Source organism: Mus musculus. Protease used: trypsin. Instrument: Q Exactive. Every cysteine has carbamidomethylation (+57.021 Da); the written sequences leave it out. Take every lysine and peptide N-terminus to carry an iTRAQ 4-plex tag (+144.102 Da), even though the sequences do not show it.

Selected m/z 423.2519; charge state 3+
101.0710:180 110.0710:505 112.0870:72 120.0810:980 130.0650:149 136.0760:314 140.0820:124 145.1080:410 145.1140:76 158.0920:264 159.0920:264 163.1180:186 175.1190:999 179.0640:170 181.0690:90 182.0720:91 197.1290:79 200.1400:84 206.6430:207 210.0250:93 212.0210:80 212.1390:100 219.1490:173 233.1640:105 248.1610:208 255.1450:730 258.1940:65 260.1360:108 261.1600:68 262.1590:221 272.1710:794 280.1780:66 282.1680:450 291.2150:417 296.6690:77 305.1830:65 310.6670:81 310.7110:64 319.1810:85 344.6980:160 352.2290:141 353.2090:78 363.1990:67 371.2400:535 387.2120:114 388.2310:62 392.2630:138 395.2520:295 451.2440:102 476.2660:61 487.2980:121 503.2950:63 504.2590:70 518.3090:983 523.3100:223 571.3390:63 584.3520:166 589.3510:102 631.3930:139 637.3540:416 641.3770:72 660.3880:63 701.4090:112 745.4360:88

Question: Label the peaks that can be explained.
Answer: imm(Q) = 101.0710, imm(H) = 110.0710, imm(R-NH3) = 112.0870, imm(F) = 120.0810, intact tag = 145.1080, y1-NH3 = 158.0920, y1 = 175.1190, VP internal = 197.1290, LF-CO internal = 233.1640, y2-NH3 = 255.1450, LF internal = 261.1600, b3^2 = 262.1590, y2 = 272.1710, b1 = 282.1680, b4-NH3^2 = 310.6670, b4^2 = 319.1810, y3 = 371.2400, b2 = 395.2520, y4 = 518.3090, b3 = 523.3100, y5 = 631.3930, b4 = 637.3540, y6 = 745.4360

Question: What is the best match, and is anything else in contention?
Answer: HLQNLFVPR - 99%

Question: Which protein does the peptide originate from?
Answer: Ral GTPase-activating protein subunit beta (Ralgapb, Q8BQZ4), residues 122 to 130.